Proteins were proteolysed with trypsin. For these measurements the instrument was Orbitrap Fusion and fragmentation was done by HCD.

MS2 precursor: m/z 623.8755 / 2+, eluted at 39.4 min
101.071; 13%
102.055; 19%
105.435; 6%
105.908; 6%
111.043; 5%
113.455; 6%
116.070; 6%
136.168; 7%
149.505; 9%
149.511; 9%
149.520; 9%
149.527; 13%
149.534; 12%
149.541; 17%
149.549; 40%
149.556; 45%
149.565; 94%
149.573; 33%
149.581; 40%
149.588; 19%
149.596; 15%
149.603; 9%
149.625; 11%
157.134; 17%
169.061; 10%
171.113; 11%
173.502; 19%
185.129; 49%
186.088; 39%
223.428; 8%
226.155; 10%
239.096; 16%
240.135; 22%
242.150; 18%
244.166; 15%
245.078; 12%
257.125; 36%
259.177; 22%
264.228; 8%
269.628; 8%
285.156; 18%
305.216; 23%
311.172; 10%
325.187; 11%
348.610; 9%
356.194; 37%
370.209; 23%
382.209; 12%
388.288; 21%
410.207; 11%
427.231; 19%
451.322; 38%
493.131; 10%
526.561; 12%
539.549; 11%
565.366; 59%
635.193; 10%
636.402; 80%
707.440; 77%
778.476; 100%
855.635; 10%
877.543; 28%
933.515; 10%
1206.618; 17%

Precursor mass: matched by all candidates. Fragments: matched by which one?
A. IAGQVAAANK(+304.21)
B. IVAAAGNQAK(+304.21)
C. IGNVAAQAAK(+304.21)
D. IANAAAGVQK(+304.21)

Option A. Looking at matched b and y ions, we get 9 for A, 1 for B, 3 for C and 4 for D.

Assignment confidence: secure
Marked peaks: 101.071: imm. Q | 157.134: a2 | 185.129: b2 | 242.150: b3 | 257.125: int. AGQ | 285.156: int. GQV | 305.216: cleaved tag | 356.194: int. AGQV | 370.209: b4 | 451.322: y1 | 565.366: y2 | 636.402: y3 | 707.440: y4 | 778.476: y5 | 877.543: y6